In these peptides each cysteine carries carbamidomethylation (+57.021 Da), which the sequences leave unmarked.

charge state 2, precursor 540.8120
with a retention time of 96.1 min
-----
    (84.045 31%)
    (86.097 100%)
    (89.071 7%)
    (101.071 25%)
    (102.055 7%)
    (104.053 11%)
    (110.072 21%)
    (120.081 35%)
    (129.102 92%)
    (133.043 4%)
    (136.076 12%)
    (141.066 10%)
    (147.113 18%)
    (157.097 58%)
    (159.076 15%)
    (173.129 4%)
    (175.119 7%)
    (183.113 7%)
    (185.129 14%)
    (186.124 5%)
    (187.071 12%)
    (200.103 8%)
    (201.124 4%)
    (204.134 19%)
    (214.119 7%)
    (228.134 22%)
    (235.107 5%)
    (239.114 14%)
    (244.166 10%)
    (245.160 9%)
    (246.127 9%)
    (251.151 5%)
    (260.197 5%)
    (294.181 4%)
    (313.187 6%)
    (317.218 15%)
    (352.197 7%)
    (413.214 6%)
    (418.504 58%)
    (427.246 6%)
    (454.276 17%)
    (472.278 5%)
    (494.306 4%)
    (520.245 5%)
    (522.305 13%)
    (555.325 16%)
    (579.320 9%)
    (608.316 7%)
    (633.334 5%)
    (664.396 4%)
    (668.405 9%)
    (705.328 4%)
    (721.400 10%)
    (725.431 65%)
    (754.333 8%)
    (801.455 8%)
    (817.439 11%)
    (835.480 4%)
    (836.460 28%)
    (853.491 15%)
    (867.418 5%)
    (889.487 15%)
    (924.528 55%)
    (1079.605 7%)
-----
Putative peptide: [Carbamyl]-LAQGLTHLGK, fairly confident
Intensity explained: 63%
From protein: 26S proteasome non-ATPase regulatory subunit 2 (Psmd2, Q4FZT9)
Position in protein: 764-773
Order taken from the database: none
Peak labels: 84.05 (immonium Q-17), 86.10 (immonium L/I), 101.07 (immonium Q), 110.07 (immonium H), 129.10 (a(1)), 147.11 (y(1)), 157.10 (b(1)), 186.12 (y(2)-18), 200.10 (internal AQ), 204.13 (y(2)), 228.13 (b(2)), 239.11 (internal TH), 251.15 (internal HL), 317.22 (y(3)), 352.20 (internal LTH), 413.21 (b(4)), 427.25 (y(8)(2+)), 454.28 (y(4)), 555.33 (y(5)), 668.41 (y(6)), 725.43 (y(7)), 835.48 (y(8)-18), 836.46 (y(8)-17), 853.49 (y(8)), 924.53 (y(9))

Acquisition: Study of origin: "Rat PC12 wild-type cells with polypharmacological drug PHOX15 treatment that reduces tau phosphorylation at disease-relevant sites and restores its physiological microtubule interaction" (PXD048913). Species: Rattus norvegicus. The peptides come from proteins digested with trypsin. Data acquired on Q Exactive.